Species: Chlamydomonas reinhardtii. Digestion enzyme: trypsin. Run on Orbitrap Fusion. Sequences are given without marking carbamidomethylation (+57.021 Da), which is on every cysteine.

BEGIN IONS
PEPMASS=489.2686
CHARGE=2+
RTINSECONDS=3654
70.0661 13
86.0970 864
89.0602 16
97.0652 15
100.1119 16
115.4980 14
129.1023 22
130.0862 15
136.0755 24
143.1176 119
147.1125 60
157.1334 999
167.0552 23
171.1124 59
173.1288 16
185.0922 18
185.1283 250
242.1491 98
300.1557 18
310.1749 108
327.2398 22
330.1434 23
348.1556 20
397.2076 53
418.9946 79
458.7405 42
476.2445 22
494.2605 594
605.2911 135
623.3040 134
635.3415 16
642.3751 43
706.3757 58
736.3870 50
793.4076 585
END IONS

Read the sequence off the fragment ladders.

For the precursor at m/z 489.2686 in charge state 2+, the neutral mass is 976.523 Da.

From the C-terminus, the y series, with water plus one proton (19.018) as its origin:
y1 147.1125: +128.0947 = K
y2 310.1749: +163.0624 = Y
y3 397.2076: +87.0327 = S
y4 494.2605: +97.0529 = P
y5 623.3040: +129.0435 = E
y6 736.3870: +113.0830 = L/I
y7 793.4076: +57.0206 = G
MH+ exceeds the last y ion by 184.12, corresponding to a gap that may be A + L/I (this step gives no order)

We read the b series from the N-terminus, starting from a proton (1.007):
b2 185.1283: +184.1210 = a gap that may be A + L/I (this step gives no order)
b3 242.1491: +57.0208 = G

From these steps alone: <gap 184.1210>GLEPSYK. L is written for L/I.

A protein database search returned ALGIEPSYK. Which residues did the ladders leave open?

184.1210 Da is AL, whose residues add up to 184.121.
Total: 976.523 Da calculated, 976.523 Da from the precursor.

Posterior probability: 99%
Annotated peaks: imm P 70.0661, imm L/I 86.0970, y1-H2O 129.1023, y1-NH3 130.0862, imm Y 136.0755, LG-CO internal 143.1176, y1 147.1125, a2 157.1334, LG internal 171.1124, PS internal 185.0922, b2 185.1283, b3 242.1491, GIE internal 300.1557, y2 310.1749, PSY-H2O internal 330.1434, PSY internal 348.1556, y3 397.2076, y4-H2O 476.2445, y4 494.2605, y5-H2O 605.2911, y5 623.3040, y6 736.3870, y7 793.4076